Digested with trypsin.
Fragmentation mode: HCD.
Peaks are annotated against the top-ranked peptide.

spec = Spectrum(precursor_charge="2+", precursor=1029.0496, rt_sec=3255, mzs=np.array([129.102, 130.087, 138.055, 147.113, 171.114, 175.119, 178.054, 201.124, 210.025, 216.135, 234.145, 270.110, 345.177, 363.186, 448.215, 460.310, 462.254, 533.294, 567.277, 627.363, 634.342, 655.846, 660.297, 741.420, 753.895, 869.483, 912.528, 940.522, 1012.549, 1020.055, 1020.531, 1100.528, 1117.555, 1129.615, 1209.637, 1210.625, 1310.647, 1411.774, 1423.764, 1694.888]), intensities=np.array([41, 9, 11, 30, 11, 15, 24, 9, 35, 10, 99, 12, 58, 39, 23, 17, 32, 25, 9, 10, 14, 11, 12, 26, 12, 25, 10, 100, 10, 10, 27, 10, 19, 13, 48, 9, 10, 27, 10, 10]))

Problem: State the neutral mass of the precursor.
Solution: It comes to 2056.085 Da, via (m/z − 1.00728) × 2.

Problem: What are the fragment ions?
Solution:
- y1 +K, 147.11
- y2 +S, 234.15
- y3 +E, 363.19
- y4 +V, 462.25
- y5 +A, 533.29
- y6 +T, 634.34
- y10, 1020.53
- y11 +P, 1117.56
- b7, 741.42
- b8 +Q, 869.48
- b9 +A, 940.52
- b12 +PGD, 1209.64
- b13 +T, 1310.65
- b13++, 655.85
- b14 +L, 1423.76
- b17 +TAV, 1694.89
- y1-H2O, 129.10
- y1-NH3, 130.09
- y2-H2O, 216.14
- y3-H2O, 345.18
- y11-NH3, 1100.53
- b15-H2O++, 753.90
- a9, 912.53
- precursor-H2O++, 1020.06
- int GL, 171.11
- int PGD, 270.11

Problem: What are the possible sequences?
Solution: RAGLLTEQAPGDTLTAVESK
Confidence in the match: almost certain, 99%
Close rivals: nothing close

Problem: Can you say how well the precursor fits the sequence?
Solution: Using the theoretical m/z of 1029.0473, one obtains an error of +2.2 ppm.